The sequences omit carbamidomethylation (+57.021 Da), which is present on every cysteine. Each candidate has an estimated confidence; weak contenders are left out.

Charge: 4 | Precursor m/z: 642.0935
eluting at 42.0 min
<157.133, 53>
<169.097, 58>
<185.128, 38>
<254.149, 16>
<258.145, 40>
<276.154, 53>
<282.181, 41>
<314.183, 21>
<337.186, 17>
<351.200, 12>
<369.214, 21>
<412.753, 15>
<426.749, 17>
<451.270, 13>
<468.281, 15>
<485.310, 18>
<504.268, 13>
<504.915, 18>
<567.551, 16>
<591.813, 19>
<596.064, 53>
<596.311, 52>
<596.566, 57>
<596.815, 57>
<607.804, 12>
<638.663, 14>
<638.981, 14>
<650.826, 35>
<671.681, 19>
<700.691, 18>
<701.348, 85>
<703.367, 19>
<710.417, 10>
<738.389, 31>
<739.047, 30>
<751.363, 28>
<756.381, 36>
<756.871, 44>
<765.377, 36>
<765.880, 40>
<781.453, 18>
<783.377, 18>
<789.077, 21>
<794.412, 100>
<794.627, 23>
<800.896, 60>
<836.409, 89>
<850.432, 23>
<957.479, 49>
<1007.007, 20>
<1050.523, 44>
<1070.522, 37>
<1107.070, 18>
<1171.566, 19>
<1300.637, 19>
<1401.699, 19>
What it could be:
#1 LAPALSVK[GG]AAQTSDSEKIHLDEK [99%]
Modifications: a diglycine remnant of ubiquitin on K8; Calculated monoisotopic mass: 2564.3446 Da; Precursor mass error: +0.1 ppm; Bonds covered: 13 of 22; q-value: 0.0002; Taxon: Mus musculus; Neutral mass: 2564.345 Da
Explained peaks:
- 157.133: a2
- 169.097: int(AP)
- 185.128: b2
- 258.145: y2-H2O
- 276.154: y2
- 282.181: b3
- 314.183: int(K[GG]A)
- 369.214: int(PALS)
- 468.281: int(PALSV)
- 504.268: y4
- 596.064: y21^4
- 596.311: y21^4 13C
- 596.566: y21^4 13C2
- 596.815: y21^4 13C3
- 638.663: y16^3
- 650.826: y11^2
- 671.681: y17^3
- 700.691: y18^3
- 701.348: y12^2
- 710.417: int(PALSVK[GG])
- 738.389: y19^3
- 756.381: y13-H2O^2
- 756.871: y13-NH3^2
- 765.377: y13^2
- 765.880: y13^2 13C
- 794.412: y21^3
- 800.896: y14^2
- 836.409: y15^2
- 957.479: y16^2
- 1007.007: y17^2
- 1050.523: y18^2
- 1107.070: y19^2
- 1300.637: y11
- 1401.699: y12

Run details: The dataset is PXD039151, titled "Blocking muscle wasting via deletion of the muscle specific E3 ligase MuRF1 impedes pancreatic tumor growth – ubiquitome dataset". This sample is of Mus musculus origin. The study asks whether the muscle-specific E3 ubiquitin ligase MuRF1 is required for muscle wasting caused by pancreatic cancer. Wild-type and MuRF1 knockout mice received orthotopic KPC pancreatic tumor cells or saline (sham), and tibialis anterior muscles were collected over tumor progression. This dataset covers the ubiquitinome, measured on pooled muscle samples per group. Conditions of this sample: material: tibialis anterior muscle (pooled); extract: diGly (K-ε-GG) ubiquitin remnant peptide enrichment. Digestion: trypsin. Fragmentation: HCD; instrument: Orbitrap Fusion Lumos.